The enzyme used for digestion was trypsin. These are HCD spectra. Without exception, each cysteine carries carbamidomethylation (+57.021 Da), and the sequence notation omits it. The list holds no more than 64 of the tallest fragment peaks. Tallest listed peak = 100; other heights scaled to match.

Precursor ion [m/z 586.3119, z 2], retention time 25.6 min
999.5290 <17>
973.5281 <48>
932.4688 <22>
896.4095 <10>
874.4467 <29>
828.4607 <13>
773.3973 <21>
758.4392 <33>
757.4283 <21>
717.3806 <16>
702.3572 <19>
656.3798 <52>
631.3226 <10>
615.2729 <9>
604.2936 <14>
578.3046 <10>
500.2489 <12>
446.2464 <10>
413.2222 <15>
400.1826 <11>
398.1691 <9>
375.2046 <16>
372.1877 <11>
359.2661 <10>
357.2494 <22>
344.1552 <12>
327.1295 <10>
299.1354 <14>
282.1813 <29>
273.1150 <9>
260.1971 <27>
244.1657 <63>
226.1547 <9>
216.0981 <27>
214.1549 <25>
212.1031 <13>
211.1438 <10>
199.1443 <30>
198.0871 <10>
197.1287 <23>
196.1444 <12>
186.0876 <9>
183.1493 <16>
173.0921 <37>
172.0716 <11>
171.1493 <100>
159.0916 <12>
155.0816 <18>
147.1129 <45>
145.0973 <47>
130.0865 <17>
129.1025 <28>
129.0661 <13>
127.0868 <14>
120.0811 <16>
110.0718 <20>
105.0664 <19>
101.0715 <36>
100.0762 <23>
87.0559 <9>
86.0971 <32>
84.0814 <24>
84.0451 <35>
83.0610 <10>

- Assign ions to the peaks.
  y1 at 147.11; y2 at 244.17; y3 at 375.20; y4 at 446.25; y6 at 656.38; y7 at 757.43; y8 at 828.46; y10 at 999.53; b2 at 173.09; b4 at 344.16; y1-H2O at 129.10; y1-NH3 at 130.09; y2-H2O at 226.15; b2-H2O at 155.08; b3-H2O at 212.10; b4-NH3 at 327.13; b5-NH3 at 398.17; a2 at 145.10; int. PIA at 282.18; int. PIAM at 413.22; imm. K-NH3 at 84.08; imm. L/I at 86.10; imm. N at 87.06

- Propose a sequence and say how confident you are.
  {"ATGNATPIAMPK": "99%"}
Probable co-eluting peptide: QGSVQASQVTAANCPLK (3+, m/z 586.97): b2 at 186.09; y2 at 260.20; y3 at 357.25; b4 at 372.19; b5 at 500.25; y5 at 631.32; y6 at 702.36; y7 at 773.40; y8 at 874.45